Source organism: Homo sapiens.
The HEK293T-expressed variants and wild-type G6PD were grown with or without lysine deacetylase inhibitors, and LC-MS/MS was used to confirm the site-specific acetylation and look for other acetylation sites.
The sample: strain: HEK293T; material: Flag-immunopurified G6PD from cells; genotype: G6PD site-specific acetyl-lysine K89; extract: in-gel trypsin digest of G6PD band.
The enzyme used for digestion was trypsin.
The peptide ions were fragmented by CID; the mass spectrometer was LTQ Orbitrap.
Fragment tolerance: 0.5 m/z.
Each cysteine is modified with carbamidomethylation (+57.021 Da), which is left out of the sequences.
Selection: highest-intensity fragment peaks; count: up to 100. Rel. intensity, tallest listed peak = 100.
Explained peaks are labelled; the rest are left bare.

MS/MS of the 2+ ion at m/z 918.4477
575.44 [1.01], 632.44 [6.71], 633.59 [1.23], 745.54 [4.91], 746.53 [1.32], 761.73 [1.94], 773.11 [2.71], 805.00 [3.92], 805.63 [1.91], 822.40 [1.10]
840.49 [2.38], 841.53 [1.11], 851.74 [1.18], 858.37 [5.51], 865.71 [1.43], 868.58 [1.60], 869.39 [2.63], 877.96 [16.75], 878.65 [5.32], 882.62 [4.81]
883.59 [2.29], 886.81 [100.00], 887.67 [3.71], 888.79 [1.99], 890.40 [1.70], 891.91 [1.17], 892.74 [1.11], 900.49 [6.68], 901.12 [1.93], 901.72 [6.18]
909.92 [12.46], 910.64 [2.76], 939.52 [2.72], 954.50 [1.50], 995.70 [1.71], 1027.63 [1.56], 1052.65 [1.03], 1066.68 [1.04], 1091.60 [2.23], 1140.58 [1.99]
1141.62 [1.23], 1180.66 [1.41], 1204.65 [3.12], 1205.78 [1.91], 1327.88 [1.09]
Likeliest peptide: not identified
Precursor neutral mass: 1834.881 Da